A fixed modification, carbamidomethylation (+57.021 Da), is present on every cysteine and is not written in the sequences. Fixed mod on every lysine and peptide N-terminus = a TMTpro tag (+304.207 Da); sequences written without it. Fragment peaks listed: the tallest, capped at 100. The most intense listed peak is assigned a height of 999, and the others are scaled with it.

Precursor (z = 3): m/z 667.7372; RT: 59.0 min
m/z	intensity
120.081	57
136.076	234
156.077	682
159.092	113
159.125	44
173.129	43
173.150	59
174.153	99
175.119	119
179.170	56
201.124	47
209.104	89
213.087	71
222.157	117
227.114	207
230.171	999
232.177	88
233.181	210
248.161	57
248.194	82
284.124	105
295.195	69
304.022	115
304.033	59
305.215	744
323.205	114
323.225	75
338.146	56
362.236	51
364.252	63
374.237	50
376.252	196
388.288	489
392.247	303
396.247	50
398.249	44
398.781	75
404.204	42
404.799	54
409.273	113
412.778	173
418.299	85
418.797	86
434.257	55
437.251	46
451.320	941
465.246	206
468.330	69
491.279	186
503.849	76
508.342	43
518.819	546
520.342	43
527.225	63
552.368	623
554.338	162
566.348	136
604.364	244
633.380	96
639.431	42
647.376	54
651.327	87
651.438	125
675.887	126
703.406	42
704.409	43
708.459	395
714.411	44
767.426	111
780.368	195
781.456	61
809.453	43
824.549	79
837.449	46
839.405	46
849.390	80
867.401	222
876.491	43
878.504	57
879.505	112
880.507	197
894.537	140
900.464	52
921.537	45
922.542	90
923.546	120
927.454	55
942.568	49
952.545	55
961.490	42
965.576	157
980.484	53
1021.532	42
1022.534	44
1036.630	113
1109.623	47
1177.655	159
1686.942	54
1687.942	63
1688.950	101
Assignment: SKPDAWGVTK - 99%
Chemical formula: C73[13C]21H152N16[15N]6O24
Precursor error: +1.1 ppm
Termini: one end was not made by the enzyme
Ion assignments: 451.32: y1, 552.37: y2, 651.44: y3, 708.46: y4, 894.54: y5, 965.58: y6, 1177.66: y8, 392.25: b1, 824.55: b2, 412.78: b2^2+, 1036.63: b4, 518.82: b4^2+, 554.34: b5^2+, 647.38: b6^2+, 675.89: b7^2+, 767.43: b9-17^2+, 364.25: a1, 284.12: int. PDA, 527.23: int. PDAWG, 159.09: immonium W, 305.22: intact tag

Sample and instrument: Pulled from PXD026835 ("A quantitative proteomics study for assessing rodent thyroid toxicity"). Sample origin: Rattus norvegicus. Enzyme used for proteolysis: trypsin. Instrument: Q Exactive HF; fragmentation: HCD.